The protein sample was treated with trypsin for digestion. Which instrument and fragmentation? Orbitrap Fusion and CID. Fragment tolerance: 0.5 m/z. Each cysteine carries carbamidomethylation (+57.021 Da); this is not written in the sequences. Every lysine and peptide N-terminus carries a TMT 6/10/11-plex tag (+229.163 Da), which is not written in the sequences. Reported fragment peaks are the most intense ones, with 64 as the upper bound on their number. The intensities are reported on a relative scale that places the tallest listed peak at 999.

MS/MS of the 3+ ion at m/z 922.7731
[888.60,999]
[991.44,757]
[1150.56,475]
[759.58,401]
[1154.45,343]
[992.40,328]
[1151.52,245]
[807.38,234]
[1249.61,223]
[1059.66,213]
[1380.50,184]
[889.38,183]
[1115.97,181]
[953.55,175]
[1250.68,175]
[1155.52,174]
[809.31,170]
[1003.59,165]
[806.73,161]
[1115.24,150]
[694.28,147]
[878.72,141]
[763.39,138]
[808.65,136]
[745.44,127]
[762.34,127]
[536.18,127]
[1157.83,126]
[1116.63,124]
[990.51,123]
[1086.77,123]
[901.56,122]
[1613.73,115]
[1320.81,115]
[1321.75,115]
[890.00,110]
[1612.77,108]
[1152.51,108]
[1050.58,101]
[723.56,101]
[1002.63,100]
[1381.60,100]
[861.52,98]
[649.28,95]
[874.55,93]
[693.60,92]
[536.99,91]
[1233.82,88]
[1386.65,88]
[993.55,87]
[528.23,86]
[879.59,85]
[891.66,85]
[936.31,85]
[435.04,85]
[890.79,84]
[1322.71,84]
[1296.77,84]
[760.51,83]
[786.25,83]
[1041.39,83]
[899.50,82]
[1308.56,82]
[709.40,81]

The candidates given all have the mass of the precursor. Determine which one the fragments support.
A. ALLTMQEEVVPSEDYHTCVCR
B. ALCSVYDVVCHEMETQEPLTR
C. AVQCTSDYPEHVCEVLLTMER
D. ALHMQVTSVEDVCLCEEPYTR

Choice C (AVQCTSDYPEHVCEVLLTMER).

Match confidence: almost certain, 99%
Annotation: y14++ 888.60, b7 991.44, y9 1150.56, b11++ 759.58, b8 1154.45, b7 isotope 992.40, y9 isotope 1151.52, y13++ 807.38, y10 1249.61, b16++ 1059.66, b10 1380.50, b17++ 1115.97, b14++ 953.55, y10 isotope 1250.68, b8 isotope 1155.52, b12++ 809.31, y6 762.34, y4 536.18, y8 990.51, y13 isotope 1613.73, y13 1612.77, b16-H2O++ 1050.58, b10 isotope 1381.60, y7 861.52, y5 649.28, y20++ 1233.82, y11 1386.65, b3 528.23, y3 435.04, b20++ 1296.77